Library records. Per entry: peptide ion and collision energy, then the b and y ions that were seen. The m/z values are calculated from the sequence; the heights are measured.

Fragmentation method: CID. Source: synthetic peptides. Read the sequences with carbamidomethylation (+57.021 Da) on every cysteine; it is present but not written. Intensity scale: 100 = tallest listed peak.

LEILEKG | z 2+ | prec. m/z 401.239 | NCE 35
204.134 2 y2
243.134 61 b2
280.176 2 y5^2
333.177 7 y3
344.697 2 y6^2
356.218 13 b3
363.723 13 b6^2
446.261 24 y4
469.302 4 b4
559.345 100 y5
598.345 6 b5
688.388 6 y6

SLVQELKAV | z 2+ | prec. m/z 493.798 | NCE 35
189.123 35 y2
201.123 27 b2
215.655 5 y4^2
280.176 3 y5^2
300.192 23 b3
317.218 31 y3
344.205 3 y6^2
393.740 66 y7^2
399.740 18 b7^2
428.250 9 b4
430.302 19 y4
435.258 100 b8^2
450.282 3 y8^2
557.293 11 b5
559.345 22 y5
670.377 64 b6
687.404 49 y6
786.472 41 y7
798.472 63 b7
869.509 85 b8

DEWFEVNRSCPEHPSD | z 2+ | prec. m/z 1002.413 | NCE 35
318.130 10 y3
431.156 4 b3
455.188 5 y4
578.225 3 b4
649.283 2 y11^2
681.284 24 y6
707.267 4 b5
713.804 3 y12^2
787.339 8 y13^2
806.336 3 b6
841.315 4 y7
843.852 100 b13^2
880.378 23 y14^2
892.378 9 b14^2
920.378 1 b7
928.346 8 y8
935.894 19 b15^2
944.900 54 y15^2
1076.480 11 b8
1084.448 6 y9
1163.512 9 b9
1198.491 13 y10
1297.559 10 y11
1323.542 55 b10
1420.595 2 b11
1426.602 5 y12
1549.638 43 b12
1573.670 2 y13
1686.697 43 b13

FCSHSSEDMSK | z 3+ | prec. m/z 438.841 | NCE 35
147.113 2 y1
234.145 3 y2
266.602 10 b4^2
308.106 18 b2
310.118 9 b5^2
353.634 2 b6^2
365.185 21 y3
392.163 8 y7^2
395.138 2 b3
418.156 4 b7^2
460.693 7 y8^2
475.669 13 b8^2
480.212 7 y4
504.209 67 y9^2
532.197 9 b4
541.189 2 b9^2
584.705 100 b10^2
609.255 9 y5
696.287 11 y6
783.319 12 y7
950.331 2 b8

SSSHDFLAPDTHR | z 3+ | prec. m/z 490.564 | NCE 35
175.119 3 y1
207.116 2 y3^2
312.178 2 y2
313.156 100 y5^2
348.675 14 y6^2
387.674 4 b7^2
405.217 8 y7^2
413.226 10 y3
423.193 12 b8^2
471.719 3 b9^2
478.751 15 y8^2
514.189 2 b5
528.253 11 y4
529.233 3 b10^2
536.265 1 y9^2
604.794 2 y10^2
625.305 67 y5
648.286 8 b12^2
661.258 3 b6
696.342 7 y6
774.342 14 b7
809.426 2 y7
845.379 41 b8

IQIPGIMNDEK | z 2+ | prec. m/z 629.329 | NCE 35
242.150 31 b2
355.234 24 b3
452.287 2 b4
505.225 1 y4
509.308 10 b5
572.787 1 y10^2
622.392 2 b6
636.266 2 y5
753.433 1 b7
806.371 2 y7
903.424 100 y8
982.503 2 b9
1016.508 25 y9

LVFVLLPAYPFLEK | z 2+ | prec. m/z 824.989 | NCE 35
360.228 3 b3
459.297 5 b4
572.381 19 b5
633.361 6 y5
685.465 54 b6
718.913 4 y12^2
768.447 2 y13^2
782.517 3 b7
796.424 11 y6
853.555 2 b8
867.461 2 y7
964.514 100 y8
1016.618 4 b9
1077.598 23 y9
1190.682 8 y10
1289.750 1 y11
1502.866 1 b13

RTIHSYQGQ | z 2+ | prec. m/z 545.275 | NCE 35
204.098 8 y2
258.156 2 b2
298.169 6 b5^2
332.156 16 y3
371.240 26 b3
379.701 10 b6^2
443.730 100 b7^2
467.225 2 y8^2
472.241 67 b8^2
495.220 15 y4
508.299 92 b4
582.252 27 y5
595.331 27 b5
719.311 26 y6
758.394 49 b6
832.395 2 y7
886.453 36 b7
933.442 2 y8
943.474 26 b8

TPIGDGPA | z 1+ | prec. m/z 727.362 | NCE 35
244.129 7 y3
312.192 22 b3
359.156 3 y4
369.213 19 b4
416.178 31 y5
484.240 100 b5
529.262 45 y6
541.262 62 b6
626.314 24 y7
638.314 8 b7

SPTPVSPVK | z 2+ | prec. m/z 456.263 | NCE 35
147.113 2 y1
185.092 17 b2
286.140 17 b3
313.697 17 y6^2
343.234 7 y3
364.221 93 y7^2
383.193 4 b4
412.747 22 y8^2
430.266 11 y4
482.261 4 b5
529.334 11 y5
569.293 7 b6
626.387 100 y6
727.435 33 y7
765.414 7 b8